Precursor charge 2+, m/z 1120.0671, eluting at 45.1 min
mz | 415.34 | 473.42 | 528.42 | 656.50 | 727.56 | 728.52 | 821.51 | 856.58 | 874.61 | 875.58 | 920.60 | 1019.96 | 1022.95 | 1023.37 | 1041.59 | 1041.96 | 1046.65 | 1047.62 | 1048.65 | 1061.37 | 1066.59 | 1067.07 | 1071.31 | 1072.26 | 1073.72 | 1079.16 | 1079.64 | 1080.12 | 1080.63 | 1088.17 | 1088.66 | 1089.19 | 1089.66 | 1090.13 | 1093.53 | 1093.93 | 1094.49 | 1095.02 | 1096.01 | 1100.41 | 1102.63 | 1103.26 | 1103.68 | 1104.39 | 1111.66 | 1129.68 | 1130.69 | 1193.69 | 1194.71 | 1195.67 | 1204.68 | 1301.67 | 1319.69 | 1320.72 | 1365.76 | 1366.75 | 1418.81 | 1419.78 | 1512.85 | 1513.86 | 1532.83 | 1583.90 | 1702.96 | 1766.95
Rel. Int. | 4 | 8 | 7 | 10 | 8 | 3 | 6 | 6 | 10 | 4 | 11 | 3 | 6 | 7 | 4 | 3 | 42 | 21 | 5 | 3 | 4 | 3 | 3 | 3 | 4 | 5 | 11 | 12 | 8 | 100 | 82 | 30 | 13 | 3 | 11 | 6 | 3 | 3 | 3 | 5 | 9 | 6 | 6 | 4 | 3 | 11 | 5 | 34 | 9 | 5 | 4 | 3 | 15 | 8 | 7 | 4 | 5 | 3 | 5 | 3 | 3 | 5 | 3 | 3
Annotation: 473.42 y2, 821.51 y5, 920.60 y6, 1193.69 y9, 1365.76 y11, 1512.85 y12, 1583.90 y13, 415.34 b2, 528.42 b3, 656.50 b4, 727.56 b5, 874.61 b6, 1046.65 b8, 1103.68 b9, 1204.68 b10, 1319.69 b11, 1418.81 b12, 1532.83 b13, 1766.95 b15, 856.58 b6-H2O, 1301.67 b11-H2O, 728.52 b5 13C, 875.58 b6 13C, 1047.62 b8 13C, 1194.71 y9 13C, 1320.72 b11 13C, 1366.75 y11 13C, 1419.78 b12 13C, 1513.86 y12 13C
Plausible peptides:
* (+229.16)-NAIQAFGN(+0.98)GTDVNM(+15.99)SPK(+229.16) - 98%
Chemical formula: C90[13C]8H157N23[15N]2O32S
Theoretical neutral mass: 2238.1356 Da
Mass error: -7.1 ppm
Cleavages seen: 12 of 16
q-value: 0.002
Protein's organism: Mus musculus
Measured neutral mass: 2238.120 Da

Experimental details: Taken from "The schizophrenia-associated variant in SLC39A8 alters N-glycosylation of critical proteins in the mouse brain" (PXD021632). Species of origin: Mus musculus. The study asks whether the schizophrenia-associated A391T variant of the manganese transporter SLC39A8 changes protein N-glycosylation in the brain, using homozygous knock-in mice compared with wild type. Cortex N-glycopeptides from several mice were enriched, TMT-labelled, pooled and fractionated by high-pH reversed phase. These runs are fractions of one multiplexed pool. Experimental condition: material: cerebral cortex; time: adult; extract: N-glycopeptides (HILIC and multi-lectin enrichment, PNGase F deglycosylated); fraction: 9. Protease for the digest: trypsin. Data were collected with CID fragmentation on Orbitrap Fusion Lumos. MS2 resolution: low (0.5 m/z tolerance).